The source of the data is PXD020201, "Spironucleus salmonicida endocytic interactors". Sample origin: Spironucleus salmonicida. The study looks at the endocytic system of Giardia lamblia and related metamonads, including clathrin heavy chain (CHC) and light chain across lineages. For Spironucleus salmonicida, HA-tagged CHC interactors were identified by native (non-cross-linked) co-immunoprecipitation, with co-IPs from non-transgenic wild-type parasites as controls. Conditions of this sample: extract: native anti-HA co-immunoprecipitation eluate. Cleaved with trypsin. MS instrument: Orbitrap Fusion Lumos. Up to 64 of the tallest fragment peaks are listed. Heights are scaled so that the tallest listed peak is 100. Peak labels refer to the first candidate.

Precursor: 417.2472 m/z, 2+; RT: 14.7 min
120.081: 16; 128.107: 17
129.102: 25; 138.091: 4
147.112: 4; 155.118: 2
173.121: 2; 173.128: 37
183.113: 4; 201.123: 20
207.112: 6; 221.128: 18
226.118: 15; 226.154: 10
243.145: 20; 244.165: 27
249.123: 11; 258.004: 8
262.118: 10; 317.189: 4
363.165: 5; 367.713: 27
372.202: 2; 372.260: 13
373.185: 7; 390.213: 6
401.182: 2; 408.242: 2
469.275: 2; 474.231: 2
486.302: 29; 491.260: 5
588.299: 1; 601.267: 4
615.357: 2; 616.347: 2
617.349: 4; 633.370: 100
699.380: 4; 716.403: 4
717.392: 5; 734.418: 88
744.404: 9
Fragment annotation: [(147.112, "y1 +K"), (244.165, "y2 +P"), (372.260, "y3 +K"), (486.302, "y4 +N"), (633.370, "y5 +F"), (317.189, "y5++"), (734.418, "y6 +T"), (367.713, "y6++"), (201.123, "b2 +VT"), (129.102, "y1-H2O"), (226.154, "y2-H2O"), (469.275, "y4-NH3"), (616.347, "y5-NH3"), (716.403, "y6-H2O"), (717.392, "y6-NH3"), (183.113, "b2-H2O"), (173.128, "a2"), (408.242, "parent-H2O++"), (221.128, "internal TF-CO"), (243.145, "internal NK"), (249.123, "internal TF"), (262.118, "internal FN"), (363.165, "internal TFN"), (390.213, "internal FNK"), (491.260, "internal TFNK"), (120.081, "imm(F)")]
ID: VTFNKPK - 99%
Molecular formula: C39H64N10O10 | Monoisotopic mass: 832.4807 Da | Matched intensity: 84% | Bond coverage: 6 of 6 | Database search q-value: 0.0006 | Measured neutral mass: 832.480 Da | Residues the ladder does not order: none